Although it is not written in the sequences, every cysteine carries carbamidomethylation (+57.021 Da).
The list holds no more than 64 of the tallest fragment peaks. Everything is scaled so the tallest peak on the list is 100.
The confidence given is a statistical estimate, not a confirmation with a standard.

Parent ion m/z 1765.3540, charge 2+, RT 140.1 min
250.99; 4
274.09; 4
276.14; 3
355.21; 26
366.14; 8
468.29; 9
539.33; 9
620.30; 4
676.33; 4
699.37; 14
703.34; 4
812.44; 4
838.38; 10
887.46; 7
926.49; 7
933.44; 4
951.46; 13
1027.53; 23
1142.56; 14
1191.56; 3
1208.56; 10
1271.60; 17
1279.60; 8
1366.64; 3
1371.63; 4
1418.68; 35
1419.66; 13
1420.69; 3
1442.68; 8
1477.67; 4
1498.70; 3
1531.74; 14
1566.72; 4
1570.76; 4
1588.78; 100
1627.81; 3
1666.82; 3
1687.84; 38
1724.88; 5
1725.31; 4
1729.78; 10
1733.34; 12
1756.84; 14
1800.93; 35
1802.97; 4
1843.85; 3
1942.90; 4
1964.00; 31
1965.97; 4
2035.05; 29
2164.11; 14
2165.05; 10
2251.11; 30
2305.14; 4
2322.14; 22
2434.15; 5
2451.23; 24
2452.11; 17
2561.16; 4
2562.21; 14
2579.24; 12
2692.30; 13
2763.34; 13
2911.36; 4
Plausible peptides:
1. FQSSAVM[Oxidation]ALQEASEAYLVGLFEDTNLCAIHAK (99%)
Theoretical neutral mass: 3528.6905 Da; Mass error: +0.8 ppm; Cleavages seen: 24 of 31; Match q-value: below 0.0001; Protein: Histone H3.2 (H3C15, Q71DI3); Position in protein: 85-116; Taxon: Homo sapiens; Observed mass: 3528.693 Da
Ions assigned: b2 at 276.14, y3 at 355.21, y4 at 468.29, y5 at 539.33, b6 at 620.30, y6 at 699.37, b7-CH4SO at 703.34, y7 at 812.44, b8 at 838.38, b9-CH4SO at 887.46, y8 at 926.49, b9-H2O at 933.44, b9 at 951.46, y9 at 1027.53, y10 at 1142.56, b11 at 1208.56, y11 at 1271.60, b12 at 1279.60, b13 at 1366.64, y12 at 1418.68, b14-H2O at 1477.67, y13 at 1531.74, b15 at 1566.72, y14-H2O at 1570.76, y14 at 1588.78, y30^2+ at 1627.81, y15 at 1687.84, b16 at 1729.78, p-CH4SO^2+ at 1733.34, p-NH3^2+ at 1756.84, y16 at 1800.93, y17 at 1964.00, y18 at 2035.05, y20 at 2251.11, y21-NH3 at 2305.14, y21 at 2322.14, y22-NH3 at 2434.15, y23-NH3 at 2562.21, y23 at 2579.24, y24 at 2692.30, y25 at 2763.34

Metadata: The analysed material came from Homo sapiens. Cleavage enzyme: trypsin. MS/MS on Q Exactive Plus, fragmentation by HCD.